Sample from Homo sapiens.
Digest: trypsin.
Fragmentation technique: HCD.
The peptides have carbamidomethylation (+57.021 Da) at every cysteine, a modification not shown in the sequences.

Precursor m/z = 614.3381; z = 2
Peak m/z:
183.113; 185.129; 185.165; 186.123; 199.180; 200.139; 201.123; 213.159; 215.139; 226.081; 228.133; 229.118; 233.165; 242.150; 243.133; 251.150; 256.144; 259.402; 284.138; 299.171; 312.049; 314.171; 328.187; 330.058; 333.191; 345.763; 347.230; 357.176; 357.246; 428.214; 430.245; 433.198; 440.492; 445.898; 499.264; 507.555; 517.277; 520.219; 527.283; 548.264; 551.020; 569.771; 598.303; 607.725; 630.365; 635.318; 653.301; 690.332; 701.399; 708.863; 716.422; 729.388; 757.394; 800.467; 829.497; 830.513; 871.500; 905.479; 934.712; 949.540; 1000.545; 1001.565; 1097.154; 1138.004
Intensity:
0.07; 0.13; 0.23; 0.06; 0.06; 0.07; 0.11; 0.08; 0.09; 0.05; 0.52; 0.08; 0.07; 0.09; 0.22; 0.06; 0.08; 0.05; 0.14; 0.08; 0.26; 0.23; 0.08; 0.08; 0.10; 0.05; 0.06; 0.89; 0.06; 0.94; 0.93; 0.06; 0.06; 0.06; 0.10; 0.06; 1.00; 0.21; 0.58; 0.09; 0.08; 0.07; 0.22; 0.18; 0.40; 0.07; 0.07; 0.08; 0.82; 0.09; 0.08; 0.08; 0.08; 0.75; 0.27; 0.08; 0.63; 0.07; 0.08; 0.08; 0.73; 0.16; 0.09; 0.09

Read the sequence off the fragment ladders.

Precursor m/z 614.3381 at 2+ works out to 1226.662 Da neutral mass.

y series | from C-terminus | start H2O + H+ (19.018):
y2 333.191: +314.173 = possibly K + W (order not shown)
y3 430.245: +97.054 = P
y4 517.277: +87.032 = S
y5 630.365: +113.088 = L/I
y6 701.399: +71.034 = A
y7 800.467: +99.068 = V
y8 871.500: +71.033 = A
y9 1000.545: +129.045 = E
Step from the last y ion to MH+: 227.12 = possibly A + R, or L/I + N, or Q + V (order not shown)

b fragments, read from the N-terminus, starting with one proton (1.007):
b2 228.133: +227.126 = possibly A + R, or L/I + N, or Q + V (order not shown)
b3 357.176: +129.043 = E
b4 428.214: +71.038 = A
b5 527.283: +99.069 = V

These steps get as far as (227.126 Da)EAVALSP(314.173 Da), leaving the gaps open. I and L are not distinguished.

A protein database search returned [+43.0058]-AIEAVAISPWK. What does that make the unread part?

227.126 Da is [+43.0058]-AI, whose residues add up to 227.127.
314.173 Da is WK, whose residues add up to 314.174.
Its calculated mass is 1226.666 Da, and the precursor gives 1226.662.

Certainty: 99%
Peak assignments: 333.191 (y2 +WK) | 430.245 (y3 +P) | 517.277 (y4 +S) | 630.365 (y5 +I) | 701.399 (y6 +A) | 800.467 (y7 +V) | 871.500 (y8 +A) | 1000.545 (y9 +E) | 228.133 (b2 +[+43.0058]-AI) | 357.176 (b3 +E) | 428.214 (b4 +A) | 527.283 (b5 +V) | 499.264 (y4-H2O) | 200.139 (a2) | 183.113 (IS-H2O internal) | 185.129 (AI internal) | 201.123 (IS internal) | 215.139 (IE-CO internal) | 242.150 (AVA internal) | 243.133 (IE internal) | 256.144 (PW-CO internal) | 284.138 (PW internal) | 314.171 (IEA internal)